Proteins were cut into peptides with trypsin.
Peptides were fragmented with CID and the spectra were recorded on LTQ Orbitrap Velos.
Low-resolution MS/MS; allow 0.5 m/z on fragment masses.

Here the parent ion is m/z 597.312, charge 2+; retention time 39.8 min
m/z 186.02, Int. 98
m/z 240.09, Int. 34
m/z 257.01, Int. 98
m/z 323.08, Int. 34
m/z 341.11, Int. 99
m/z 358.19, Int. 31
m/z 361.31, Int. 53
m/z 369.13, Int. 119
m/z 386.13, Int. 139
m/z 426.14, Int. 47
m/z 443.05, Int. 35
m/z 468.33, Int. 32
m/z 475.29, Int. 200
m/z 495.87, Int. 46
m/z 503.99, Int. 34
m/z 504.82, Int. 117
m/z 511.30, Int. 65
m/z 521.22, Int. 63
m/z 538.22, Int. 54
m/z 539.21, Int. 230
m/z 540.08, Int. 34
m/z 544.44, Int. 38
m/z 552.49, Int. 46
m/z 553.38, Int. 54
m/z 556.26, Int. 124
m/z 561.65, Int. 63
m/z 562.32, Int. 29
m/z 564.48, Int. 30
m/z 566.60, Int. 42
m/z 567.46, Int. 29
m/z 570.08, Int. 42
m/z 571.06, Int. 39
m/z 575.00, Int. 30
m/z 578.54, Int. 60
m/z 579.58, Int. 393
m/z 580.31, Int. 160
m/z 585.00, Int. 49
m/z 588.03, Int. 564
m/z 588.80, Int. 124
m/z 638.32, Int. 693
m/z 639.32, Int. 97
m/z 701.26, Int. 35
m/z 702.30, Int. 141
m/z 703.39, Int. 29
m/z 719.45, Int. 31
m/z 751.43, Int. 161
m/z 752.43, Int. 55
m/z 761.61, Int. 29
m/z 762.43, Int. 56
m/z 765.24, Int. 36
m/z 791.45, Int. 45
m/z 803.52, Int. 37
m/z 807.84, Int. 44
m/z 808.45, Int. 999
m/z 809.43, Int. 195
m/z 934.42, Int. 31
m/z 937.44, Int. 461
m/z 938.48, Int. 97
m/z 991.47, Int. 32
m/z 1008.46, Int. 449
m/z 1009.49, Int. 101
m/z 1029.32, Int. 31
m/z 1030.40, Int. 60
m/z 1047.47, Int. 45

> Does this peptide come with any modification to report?
Modifications to report: none.

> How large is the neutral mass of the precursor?
The neutral mass is 1192.609 Da, from (m/z − 1.00728) × 2.

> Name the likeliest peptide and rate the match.
ANAEGLYNTLK (99%)

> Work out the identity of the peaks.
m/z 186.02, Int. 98 b2
m/z 240.09, Int. 34 b3-NH3
m/z 257.01, Int. 98 b3
m/z 323.08, Int. 34 none
m/z 341.11, Int. 99 none
m/z 358.19, Int. 31 a4
m/z 361.31, Int. 53 y3
m/z 369.13, Int. 119 b4-NH3
m/z 386.13, Int. 139 b4
m/z 426.14, Int. 47 b5-NH3
m/z 443.05, Int. 35 b5
m/z 468.33, Int. 32 none
m/z 475.29, Int. 200 y4
m/z 495.87, Int. 46 none
m/z 503.99, Int. 34 none
m/z 504.82, Int. 117 y9 2+
m/z 511.30, Int. 65 none
m/z 521.22, Int. 63 none
m/z 538.22, Int. 54 b6-H2O
m/z 539.21, Int. 230 b6-NH3
m/z 540.08, Int. 34 b6-NH3 iso1
m/z 544.44, Int. 38 none
m/z 552.49, Int. 46 none
m/z 553.38, Int. 54 none
m/z 556.26, Int. 124 b6
m/z 561.65, Int. 63 none
m/z 562.32, Int. 29 none
m/z 564.48, Int. 30 none
m/z 566.60, Int. 42 none
m/z 567.46, Int. 29 none
m/z 570.08, Int. 42 none
m/z 571.06, Int. 39 none
m/z 575.00, Int. 30 none
m/z 578.54, Int. 60 none
m/z 579.58, Int. 393 none
m/z 580.31, Int. 160 none
m/z 585.00, Int. 49 none
m/z 588.03, Int. 564 precursor-H2O 2+
m/z 588.80, Int. 124 none
m/z 638.32, Int. 693 y5
m/z 639.32, Int. 97 y5 iso1
m/z 701.26, Int. 35 b7-H2O
m/z 702.30, Int. 141 b7-NH3
m/z 703.39, Int. 29 b7-NH3 iso1
m/z 719.45, Int. 31 b7
m/z 751.43, Int. 161 y6
m/z 752.43, Int. 55 y6 iso1
m/z 761.61, Int. 29 none
m/z 762.43, Int. 56 none
m/z 765.24, Int. 36 none
m/z 791.45, Int. 45 y7-NH3
m/z 803.52, Int. 37 none
m/z 807.84, Int. 44 none
m/z 808.45, Int. 999 y7
m/z 809.43, Int. 195 y7 iso1
m/z 934.42, Int. 31 b9
m/z 937.44, Int. 461 y8
m/z 938.48, Int. 97 y8 iso1
m/z 991.47, Int. 32 y9-NH3
m/z 1008.46, Int. 449 y9
m/z 1009.49, Int. 101 y9 iso1
m/z 1029.32, Int. 31 none
m/z 1030.40, Int. 60 b10-NH3
m/z 1047.47, Int. 45 b10

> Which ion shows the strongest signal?
That peak, m/z 808.45, is y7: the last 7 residues (GLYNTLK), charge 1+.

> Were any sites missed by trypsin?
No, none.

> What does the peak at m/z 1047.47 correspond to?
Ion b10 is the peak at m/z 1047.47: the first 10 residues (ANAEGLYNTL), charge 1+.